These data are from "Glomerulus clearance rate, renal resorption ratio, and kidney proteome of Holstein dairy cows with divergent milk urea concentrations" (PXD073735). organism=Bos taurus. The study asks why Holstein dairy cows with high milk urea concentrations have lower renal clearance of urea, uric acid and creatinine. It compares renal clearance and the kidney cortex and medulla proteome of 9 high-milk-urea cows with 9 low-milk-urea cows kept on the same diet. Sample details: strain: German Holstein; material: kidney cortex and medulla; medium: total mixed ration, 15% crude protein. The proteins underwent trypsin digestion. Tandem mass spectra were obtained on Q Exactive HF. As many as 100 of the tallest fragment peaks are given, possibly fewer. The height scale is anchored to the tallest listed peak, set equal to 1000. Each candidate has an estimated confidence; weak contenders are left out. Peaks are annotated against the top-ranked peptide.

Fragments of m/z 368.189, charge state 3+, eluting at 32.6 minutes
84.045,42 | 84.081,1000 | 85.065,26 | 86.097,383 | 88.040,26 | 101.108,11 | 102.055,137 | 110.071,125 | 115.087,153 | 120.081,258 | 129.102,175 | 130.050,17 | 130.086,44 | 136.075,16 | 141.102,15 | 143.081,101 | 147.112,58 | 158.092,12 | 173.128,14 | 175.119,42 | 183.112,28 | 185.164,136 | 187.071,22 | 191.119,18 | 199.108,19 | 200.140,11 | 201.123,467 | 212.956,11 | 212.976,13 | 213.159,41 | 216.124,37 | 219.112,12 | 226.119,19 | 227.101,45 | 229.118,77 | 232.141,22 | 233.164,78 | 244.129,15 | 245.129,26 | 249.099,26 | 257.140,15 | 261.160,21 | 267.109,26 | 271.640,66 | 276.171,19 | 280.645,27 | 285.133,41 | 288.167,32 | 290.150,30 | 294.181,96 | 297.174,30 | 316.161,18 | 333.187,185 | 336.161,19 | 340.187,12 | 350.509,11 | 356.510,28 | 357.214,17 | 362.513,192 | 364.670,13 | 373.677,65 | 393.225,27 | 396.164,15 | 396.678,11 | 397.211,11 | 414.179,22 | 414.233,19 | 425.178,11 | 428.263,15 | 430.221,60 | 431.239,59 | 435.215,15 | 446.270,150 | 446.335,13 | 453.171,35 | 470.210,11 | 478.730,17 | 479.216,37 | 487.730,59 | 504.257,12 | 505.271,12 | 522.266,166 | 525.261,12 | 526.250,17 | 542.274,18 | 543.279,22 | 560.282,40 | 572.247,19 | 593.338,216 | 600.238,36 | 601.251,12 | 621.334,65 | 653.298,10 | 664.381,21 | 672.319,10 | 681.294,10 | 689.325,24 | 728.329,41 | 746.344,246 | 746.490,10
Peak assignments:
y1 +K	147.112
y2 +F	294.181
y3 +H	431.239
y3^2	216.124
y4 +E	560.282
y4^2	280.645
y5 +E	689.325
y6 +G	746.344
y6^2	373.677
y7^2 +L	430.221
y8^2 +D	487.730
b2 +KD	244.129
b3 +L	357.214
b4 +G	414.233
b5 +E	543.279
b6 +E	672.319
b8^2 +HF	478.730
y1-H2O	129.102
y1-NH3	130.086
y2-H2O	276.171
y4-H2O	542.274
y4-H2O^2	271.640
y5-H2O^2	336.161
y6-H2O	728.329
y6-H2O^2	364.670
y8-NH3^2	479.216
b2-H2O	226.119
b2-NH3	227.101
b3-NH3	340.187
b4-NH3	397.211
b4-NH3^2	199.108
b5-H2O	525.261
b5-NH3	526.250
b7-NH3^2	396.678
b8-NH3^2	470.210
a1	101.108
precursor-NH3^3	362.513
int EHF-H2O	396.164
int EHF	414.179
int GEEH	453.171
Imm-E-H2O	84.045
Imm-K-NH3	84.081
Imm-L/I	86.097
Imm-D	88.040
Imm-E	102.055
Imm-H	110.071
Imm-F	120.081
Interpretation: KDLGEEHFK
Confidence: confident
Modified residues: none | Calculated monoisotopic mass: 1101.5455 Da | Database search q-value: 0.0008 | Protein: Albumin (ALB, P02769) | Residues: 36-44 | Measured neutral mass: 1101.545 Da | Order not shown by the fragments: none